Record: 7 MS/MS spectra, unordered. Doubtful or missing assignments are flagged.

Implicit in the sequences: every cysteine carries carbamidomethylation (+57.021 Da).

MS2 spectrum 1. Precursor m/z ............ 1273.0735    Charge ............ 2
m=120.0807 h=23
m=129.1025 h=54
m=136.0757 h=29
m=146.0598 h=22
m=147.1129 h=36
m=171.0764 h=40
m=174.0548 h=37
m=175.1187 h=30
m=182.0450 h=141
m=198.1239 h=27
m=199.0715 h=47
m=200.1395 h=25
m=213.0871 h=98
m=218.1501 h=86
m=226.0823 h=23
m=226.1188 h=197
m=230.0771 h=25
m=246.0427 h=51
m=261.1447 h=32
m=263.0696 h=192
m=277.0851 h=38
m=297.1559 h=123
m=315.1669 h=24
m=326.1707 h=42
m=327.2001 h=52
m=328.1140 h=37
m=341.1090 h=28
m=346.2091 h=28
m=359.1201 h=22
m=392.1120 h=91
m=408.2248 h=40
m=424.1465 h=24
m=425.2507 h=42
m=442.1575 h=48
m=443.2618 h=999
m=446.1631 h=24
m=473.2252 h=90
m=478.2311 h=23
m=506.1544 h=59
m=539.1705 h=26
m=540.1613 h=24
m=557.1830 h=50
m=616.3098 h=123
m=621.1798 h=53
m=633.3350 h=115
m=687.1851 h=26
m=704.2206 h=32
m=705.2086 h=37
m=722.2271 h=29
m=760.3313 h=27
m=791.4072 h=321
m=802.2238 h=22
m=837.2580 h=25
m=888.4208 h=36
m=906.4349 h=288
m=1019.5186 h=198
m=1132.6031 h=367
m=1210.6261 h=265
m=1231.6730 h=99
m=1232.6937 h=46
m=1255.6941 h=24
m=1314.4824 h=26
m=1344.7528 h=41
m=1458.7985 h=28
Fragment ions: {"y1": 147.11, "y2": 218.15, "y3": 346.21, "y4": 443.26, "y5": 633.34, "y7": 791.41, "y8": 906.43, "y9": 1019.52, "y10": 1132.60, "y11": 1231.67, "y12": 1344.75, "y13": 1458.80, "b2": 263.07, "b3": 392.11, "b4": 506.15, "b5": 621.18, "b6": 722.23, "b7": 837.26, "b11": 1314.48, "y1-18": 129.10, "y2-18": 200.14, "y4-18": 425.25, "y5-17": 616.31, "y8-18": 888.42, "b2-64": 199.07, "b3-64": 328.11, "b4-64": 442.16, "b5-64": 557.18, "b6-18": 704.22, "b6-17": 705.21, "int PQ-28": 198.12, "int PQ": 226.12, "int ND": 230.08, "int M[+15.9949]E": 277.09, "int PQA": 297.16, "int END-18": 341.11, "int END": 359.12, "int SYNL": 478.23, "immonium Y": 136.08}
Peptide call: DM[+15.9949]ENDTDSYNLVLIDGTW[+3.9949]PQAK - fairly high
Modifications: oxidation on M2 and oxidation to kynurenine on W18
Mass error: -0.1 ppm
Precursor neutral mass: 2544.132 Da
Stretches of unproven order: D1-M2, S8-Y9, G16-T17

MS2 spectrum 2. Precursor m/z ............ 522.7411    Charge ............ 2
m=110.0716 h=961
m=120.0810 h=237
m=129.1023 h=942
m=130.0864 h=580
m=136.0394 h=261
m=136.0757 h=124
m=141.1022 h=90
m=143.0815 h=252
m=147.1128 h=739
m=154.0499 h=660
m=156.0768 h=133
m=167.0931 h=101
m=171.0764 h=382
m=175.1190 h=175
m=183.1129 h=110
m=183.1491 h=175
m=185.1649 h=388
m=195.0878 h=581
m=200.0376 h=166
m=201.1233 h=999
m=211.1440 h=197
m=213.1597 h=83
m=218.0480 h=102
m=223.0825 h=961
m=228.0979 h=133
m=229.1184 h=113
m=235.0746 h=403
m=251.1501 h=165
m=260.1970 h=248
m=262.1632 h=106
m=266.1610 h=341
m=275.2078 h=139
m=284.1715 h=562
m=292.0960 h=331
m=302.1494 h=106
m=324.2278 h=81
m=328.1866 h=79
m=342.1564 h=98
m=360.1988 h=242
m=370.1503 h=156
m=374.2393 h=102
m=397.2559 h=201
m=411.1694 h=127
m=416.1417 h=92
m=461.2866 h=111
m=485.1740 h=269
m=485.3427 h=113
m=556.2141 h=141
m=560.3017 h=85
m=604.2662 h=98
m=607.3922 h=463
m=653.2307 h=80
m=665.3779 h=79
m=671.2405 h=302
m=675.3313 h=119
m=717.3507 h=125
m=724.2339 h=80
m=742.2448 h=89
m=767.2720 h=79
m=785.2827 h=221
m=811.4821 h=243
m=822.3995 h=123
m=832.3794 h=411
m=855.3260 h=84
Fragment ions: {"y1": 147.11, "y2": 260.20, "y3": 374.24, "y5": 560.30, "y6": 675.33, "y7": 822.40, "b2": 223.08, "b3": 370.15, "b4": 485.17, "b5": 556.21, "b6": 671.24, "b7": 785.28, "y1-18": 129.10, "y1-17": 130.09, "b6-18": 653.23, "b7-18": 767.27, "a2": 195.09, "a3": 342.16, "int DADN": 416.14, "immonium H": 110.07, "immonium F": 120.08}
Peptide call: [+27.9949]-GHFDADNIK - fairly high
Modifications: formylation on the N-terminus
Mass error: +0.4 ppm
Precursor neutral mass: 1043.468 Da
Stretches of unproven order: G1-H2

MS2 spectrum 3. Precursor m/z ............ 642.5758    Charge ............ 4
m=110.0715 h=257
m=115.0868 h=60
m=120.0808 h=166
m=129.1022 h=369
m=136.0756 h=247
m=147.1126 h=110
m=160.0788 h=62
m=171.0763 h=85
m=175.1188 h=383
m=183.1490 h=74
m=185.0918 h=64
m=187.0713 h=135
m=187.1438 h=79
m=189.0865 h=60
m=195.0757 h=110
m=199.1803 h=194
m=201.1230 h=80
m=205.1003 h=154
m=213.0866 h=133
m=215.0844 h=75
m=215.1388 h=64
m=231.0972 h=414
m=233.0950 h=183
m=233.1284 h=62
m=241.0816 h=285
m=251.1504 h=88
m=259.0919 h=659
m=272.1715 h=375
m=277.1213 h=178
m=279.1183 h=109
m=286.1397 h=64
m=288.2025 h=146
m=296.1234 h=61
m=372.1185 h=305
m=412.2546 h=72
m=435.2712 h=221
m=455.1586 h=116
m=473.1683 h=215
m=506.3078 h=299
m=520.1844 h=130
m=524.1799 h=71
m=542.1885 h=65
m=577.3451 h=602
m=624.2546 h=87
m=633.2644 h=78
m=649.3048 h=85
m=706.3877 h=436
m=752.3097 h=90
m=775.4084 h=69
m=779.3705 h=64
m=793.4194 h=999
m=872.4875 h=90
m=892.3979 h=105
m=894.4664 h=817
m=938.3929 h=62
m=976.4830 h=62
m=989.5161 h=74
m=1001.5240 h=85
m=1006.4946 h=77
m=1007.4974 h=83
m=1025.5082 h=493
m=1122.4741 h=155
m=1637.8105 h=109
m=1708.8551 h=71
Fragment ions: {"y1": 147.11, "y9": 989.52, "y15": 1637.81, "y16": 1708.86, "y1-18": 129.10, "y18-17^2": 976.48, "a2": 199.18, "immonium H": 110.07, "immonium F": 120.08}
Peptide call: LIPCDFIAPAQTHNPISN[+0.9840]GVHHK - low
Precursor neutral mass: 2566.274 Da

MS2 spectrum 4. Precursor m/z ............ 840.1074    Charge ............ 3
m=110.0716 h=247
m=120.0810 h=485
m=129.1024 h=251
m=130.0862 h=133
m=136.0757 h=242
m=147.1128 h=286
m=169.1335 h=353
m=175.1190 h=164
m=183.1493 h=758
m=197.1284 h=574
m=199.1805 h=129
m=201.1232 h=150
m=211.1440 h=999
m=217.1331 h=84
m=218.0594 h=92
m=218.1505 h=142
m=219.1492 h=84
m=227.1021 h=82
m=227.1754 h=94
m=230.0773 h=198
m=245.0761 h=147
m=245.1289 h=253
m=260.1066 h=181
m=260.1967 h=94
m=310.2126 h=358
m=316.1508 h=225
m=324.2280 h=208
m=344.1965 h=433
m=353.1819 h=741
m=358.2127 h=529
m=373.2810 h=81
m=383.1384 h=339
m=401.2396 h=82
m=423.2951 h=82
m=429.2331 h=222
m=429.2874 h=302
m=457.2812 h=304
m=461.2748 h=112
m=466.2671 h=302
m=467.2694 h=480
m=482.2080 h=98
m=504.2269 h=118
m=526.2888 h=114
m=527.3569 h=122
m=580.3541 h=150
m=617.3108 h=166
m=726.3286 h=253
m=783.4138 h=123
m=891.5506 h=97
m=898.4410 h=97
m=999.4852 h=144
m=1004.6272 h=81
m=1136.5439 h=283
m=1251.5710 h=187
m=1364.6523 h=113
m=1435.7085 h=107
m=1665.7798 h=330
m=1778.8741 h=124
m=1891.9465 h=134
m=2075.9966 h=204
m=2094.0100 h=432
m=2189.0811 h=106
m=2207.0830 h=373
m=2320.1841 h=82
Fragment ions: {"y1": 147.11, "y4": 461.27, "y7": 783.41, "y8": 898.44, "y9": 999.49, "y10": 1136.54, "y11": 1251.57, "y12": 1364.65, "y13": 1435.71, "y15": 1665.78, "y16": 1778.87, "y17": 1891.95, "y19": 2094.01, "y20": 2207.08, "y21": 2320.18, "b2": 197.13, "b3": 310.21, "b4": 423.30, "y1-18": 129.10, "y1-17": 130.09, "y19-18": 2076.00, "y20-18": 2189.08, "a2": 169.13, "int ISD": 316.15, "int PLI": 324.23, "int LISD": 429.23, "int PLISD": 526.29, "immonium H": 110.07}
Peptide call: VPLISDLITEALDHTDNAHNTVK at M+2 - high
Modifications: none
Precursor neutral mass: 2517.300 Da (M+2 peak)
Stretches of unproven order: V1-P2, S5-D6, T9-E10, N17-H19, N20-V22

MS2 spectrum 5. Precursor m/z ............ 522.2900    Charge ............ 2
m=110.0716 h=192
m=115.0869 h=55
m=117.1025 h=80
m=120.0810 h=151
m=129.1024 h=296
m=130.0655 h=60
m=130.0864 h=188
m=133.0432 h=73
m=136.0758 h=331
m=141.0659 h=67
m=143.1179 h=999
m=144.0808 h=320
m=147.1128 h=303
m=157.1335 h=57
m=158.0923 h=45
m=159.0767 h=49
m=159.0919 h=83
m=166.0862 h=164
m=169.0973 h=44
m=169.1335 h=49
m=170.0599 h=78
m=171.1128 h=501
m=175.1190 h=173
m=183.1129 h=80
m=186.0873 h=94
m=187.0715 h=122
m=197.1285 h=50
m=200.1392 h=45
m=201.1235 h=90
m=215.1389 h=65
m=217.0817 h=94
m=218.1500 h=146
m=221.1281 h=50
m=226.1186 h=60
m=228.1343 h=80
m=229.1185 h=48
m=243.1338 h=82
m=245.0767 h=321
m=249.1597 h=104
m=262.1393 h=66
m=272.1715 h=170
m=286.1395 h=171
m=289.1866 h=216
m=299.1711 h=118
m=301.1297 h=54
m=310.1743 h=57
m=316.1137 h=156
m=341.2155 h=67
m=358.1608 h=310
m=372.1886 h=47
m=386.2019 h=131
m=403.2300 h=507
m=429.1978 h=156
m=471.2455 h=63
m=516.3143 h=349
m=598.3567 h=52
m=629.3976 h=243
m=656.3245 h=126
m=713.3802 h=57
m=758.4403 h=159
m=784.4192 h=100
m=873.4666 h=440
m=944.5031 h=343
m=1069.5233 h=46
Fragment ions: {"y1": 147.11, "y2": 218.15, "y3": 289.19, "y4": 403.23, "y5": 516.31, "y6": 629.40, "y7": 758.44, "y8": 873.47, "y9": 944.50, "b2": 171.11, "b3": 286.14, "y1-18": 129.10, "y1-17": 130.09, "y2-18": 200.14, "y2-17": 201.12, "y4-17": 386.20, "a2": 143.12, "int NA-28": 158.09, "int AD-28": 159.08, "int NA": 186.09, "int AD": 187.07, "int EL-28": 215.14, "int DE-28": 217.08, "int IN": 228.13, "int EL": 243.13, "int DE": 245.08, "int INA": 299.17, "int ADE": 316.11, "int LIN": 341.22, "int DEL": 358.16, "int ADEL": 429.20, "int DELI": 471.25}
Peptide call: VADELINAAK - high
Modifications: none
Mass error: -0.4 ppm
Precursor neutral mass: 1042.565 Da
Stretches of unproven order: none

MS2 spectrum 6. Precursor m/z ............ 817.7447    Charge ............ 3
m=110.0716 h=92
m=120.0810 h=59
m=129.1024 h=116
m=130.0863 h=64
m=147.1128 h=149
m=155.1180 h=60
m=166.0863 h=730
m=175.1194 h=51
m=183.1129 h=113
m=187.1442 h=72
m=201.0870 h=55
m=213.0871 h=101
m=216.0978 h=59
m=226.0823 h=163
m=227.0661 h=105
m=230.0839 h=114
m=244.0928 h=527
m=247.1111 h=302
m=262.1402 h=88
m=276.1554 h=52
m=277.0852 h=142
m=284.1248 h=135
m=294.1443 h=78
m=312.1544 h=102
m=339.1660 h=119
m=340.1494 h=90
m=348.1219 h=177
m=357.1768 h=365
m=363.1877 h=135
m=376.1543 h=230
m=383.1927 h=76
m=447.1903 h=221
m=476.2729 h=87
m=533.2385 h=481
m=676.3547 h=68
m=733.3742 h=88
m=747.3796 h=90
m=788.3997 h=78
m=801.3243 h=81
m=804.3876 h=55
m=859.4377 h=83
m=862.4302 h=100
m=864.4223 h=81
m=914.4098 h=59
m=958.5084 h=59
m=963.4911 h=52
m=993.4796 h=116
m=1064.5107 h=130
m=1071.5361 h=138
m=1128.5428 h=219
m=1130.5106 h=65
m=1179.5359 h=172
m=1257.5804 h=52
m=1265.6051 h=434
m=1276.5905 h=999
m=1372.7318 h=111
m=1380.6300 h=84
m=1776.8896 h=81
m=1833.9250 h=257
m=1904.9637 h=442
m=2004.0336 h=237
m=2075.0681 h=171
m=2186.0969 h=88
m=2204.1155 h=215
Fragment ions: {"y1": 147.11, "y2": 276.16, "y4": 533.24, "y10": 1128.54, "y11": 1265.61, "y12": 1380.63, "y17": 1833.93, "y18": 1904.96, "y19": 2004.03, "y20": 2075.07, "y21": 2204.12, "b2": 247.11, "b3": 376.15, "b4": 447.19, "y1-18": 129.10, "y1-17": 130.09, "y21-18": 2186.10, "b2-64": 183.11, "b3-64": 312.15, "b4-64": 383.19, "int M[+15.9949]EA": 348.12, "immonium H": 110.07}
Peptide call: VM[+15.9949]EAVAGGLLLDHGPGLRDPCEK at M+1 - high
Modifications: oxidation on M2
Precursor neutral mass: 2450.212 Da (M+1 peak)
Stretches of unproven order: V1-M2, G7-L11, G14-D19, P20-C21

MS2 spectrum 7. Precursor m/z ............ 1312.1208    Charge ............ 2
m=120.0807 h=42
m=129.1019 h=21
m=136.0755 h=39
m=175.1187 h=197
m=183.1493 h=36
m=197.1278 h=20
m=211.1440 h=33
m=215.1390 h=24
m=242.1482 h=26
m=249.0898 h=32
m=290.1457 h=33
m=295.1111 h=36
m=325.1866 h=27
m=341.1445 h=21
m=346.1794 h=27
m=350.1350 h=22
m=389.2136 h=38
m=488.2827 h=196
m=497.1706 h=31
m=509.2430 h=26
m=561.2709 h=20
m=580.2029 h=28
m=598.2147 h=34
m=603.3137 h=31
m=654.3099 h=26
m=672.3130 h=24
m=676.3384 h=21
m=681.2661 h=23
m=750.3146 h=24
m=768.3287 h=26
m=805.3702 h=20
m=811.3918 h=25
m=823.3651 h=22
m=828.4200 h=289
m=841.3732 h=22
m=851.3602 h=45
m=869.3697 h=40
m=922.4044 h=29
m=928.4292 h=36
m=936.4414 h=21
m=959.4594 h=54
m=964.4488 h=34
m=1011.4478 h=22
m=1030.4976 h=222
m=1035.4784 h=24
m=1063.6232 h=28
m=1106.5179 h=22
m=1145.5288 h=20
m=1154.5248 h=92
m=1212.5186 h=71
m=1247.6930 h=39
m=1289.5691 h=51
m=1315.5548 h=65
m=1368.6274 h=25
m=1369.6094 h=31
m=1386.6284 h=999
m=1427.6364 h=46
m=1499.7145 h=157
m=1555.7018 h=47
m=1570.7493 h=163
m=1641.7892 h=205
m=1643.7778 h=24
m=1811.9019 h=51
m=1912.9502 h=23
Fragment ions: {"y1": 175.12, "y2": 290.15, "y3": 389.21, "y4": 488.28, "y5": 603.31, "y7": 828.42, "y8": 959.46, "y9": 1030.50, "y10": 1145.53, "y12": 1289.57, "y13": 1386.63, "y14": 1499.71, "y15": 1570.75, "y16": 1641.79, "y18": 1811.90, "y19": 1912.95, "b2": 215.14, "b8": 869.37, "y7-17": 811.39, "y13-18": 1368.63, "y13-17": 1369.61, "b2-18": 197.13, "b8-64": 805.37, "b8-18": 851.36, "b9-18": 964.45, "b10-18": 1035.48, "b11-18": 1106.52, "a8": 841.37, "int LP-28": 183.15, "int LP": 211.14, "int GIA": 242.15, "int M[+15.9949]T": 249.09, "int FM[+15.9949]": 295.11, "int PQD": 341.14, "int SDF": 350.14, "int SDFM[+15.9949]": 497.17, "int PQDVVD": 654.31, "immonium F": 120.08}
Peptide call: ITSDFM[+15.9949]TGIAALPGSDAMPQDVVDR - high
Modifications: oxidation on M6
Mass error: -1.3 ppm
Precursor neutral mass: 2622.227 Da
Stretches of unproven order: I1-T2, S3-M6, G14-S15, P19-Q20

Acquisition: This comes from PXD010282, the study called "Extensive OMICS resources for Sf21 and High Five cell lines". The study's record names Spodoptera frugiperda and Trichoplusia ni. The sample was digested using trypsin. Multiply charged fragments may be listed at their singly charged m/z, since the data were charge-deconvoluted.